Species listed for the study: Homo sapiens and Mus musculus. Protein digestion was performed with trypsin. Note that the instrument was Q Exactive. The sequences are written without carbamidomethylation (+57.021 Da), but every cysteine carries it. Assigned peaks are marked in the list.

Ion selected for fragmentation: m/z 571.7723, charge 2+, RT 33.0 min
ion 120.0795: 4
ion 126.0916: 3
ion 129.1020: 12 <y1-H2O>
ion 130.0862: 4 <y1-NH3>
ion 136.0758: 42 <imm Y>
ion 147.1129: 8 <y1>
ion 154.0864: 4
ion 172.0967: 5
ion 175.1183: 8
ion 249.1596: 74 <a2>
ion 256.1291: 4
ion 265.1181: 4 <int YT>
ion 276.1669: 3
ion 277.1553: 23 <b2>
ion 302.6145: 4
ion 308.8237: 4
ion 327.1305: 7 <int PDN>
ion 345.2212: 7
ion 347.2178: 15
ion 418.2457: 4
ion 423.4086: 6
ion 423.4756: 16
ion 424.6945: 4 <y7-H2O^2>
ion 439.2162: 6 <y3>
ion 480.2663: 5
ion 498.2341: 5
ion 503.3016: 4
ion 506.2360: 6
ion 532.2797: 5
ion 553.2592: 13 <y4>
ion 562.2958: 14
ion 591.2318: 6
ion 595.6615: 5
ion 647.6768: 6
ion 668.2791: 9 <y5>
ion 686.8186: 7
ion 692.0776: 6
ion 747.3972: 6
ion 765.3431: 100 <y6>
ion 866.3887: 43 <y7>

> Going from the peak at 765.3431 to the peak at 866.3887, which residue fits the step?
The match is threonine (T): gap 101.0456, residue mass 101.0477.

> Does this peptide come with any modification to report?
The answer is no.

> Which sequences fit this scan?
{"LYTPDNYEK": "99%"}

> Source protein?
Prickle-like protein 1 (PRICKLE1, Q96MT3, Homo sapiens), residues 703 to 711 (other genes whose proteins hold it: 1).